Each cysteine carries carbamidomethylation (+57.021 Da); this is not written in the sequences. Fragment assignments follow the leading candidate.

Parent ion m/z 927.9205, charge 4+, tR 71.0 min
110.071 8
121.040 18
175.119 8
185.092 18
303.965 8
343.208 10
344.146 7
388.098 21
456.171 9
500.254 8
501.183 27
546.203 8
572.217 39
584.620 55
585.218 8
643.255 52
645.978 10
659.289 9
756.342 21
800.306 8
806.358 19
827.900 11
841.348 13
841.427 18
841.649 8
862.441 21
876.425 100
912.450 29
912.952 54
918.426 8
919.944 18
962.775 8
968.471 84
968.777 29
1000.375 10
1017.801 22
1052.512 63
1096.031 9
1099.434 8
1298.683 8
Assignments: 110.071 [H immonium]; 175.119 [y1]; 185.092 [int. SP]; 343.208 [y3]; 344.146 [int. LDD]; 456.171 [int. PNED]; 500.254 [y9²⁺]; 546.203 [b5]; 584.620 [y18³⁺]; 585.218 [int. PNEDE]; 645.978 [y20³⁺]; 659.289 [b6]; 806.358 [b7]; 827.900 [y17²⁺]; 862.441 [y8]; 876.425 [y18²⁺]; 919.944 [y19²⁺]; 968.471 [y20²⁺]; 1052.512 [y22²⁺]; 1096.031 [y23²⁺]
Call: DSLDDLFPNEDEQSPAPSPGGGDVAAQHGGYEIPAR
P(correct): 0.90
Chemical formula: C158H234N44O60; Calculated monoisotopic mass: 3707.6612 Da; Precursor mass error: -2.2 ppm; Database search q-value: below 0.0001; Source protein: Kinesin light chain 2 (Klc2, O88448); Residues: 161-196; Taxon: Mus musculus; Observed mass: 3707.653 Da; Residues whose order the peaks leave open: D1-D5, P8-Q13, P15-A16, G20-Q27, G29-I33, P34-A35

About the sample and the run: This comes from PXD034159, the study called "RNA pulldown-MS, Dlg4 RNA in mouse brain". Species of origin: Mus musculus. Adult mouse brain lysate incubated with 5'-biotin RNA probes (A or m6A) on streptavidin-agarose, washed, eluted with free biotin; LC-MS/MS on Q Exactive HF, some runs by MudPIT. Experimental condition: material: brain lysate; extract: RNA pulldown eluate (biotin elution). The digesting enzyme was trypsin. The data come from Q Exactive HF.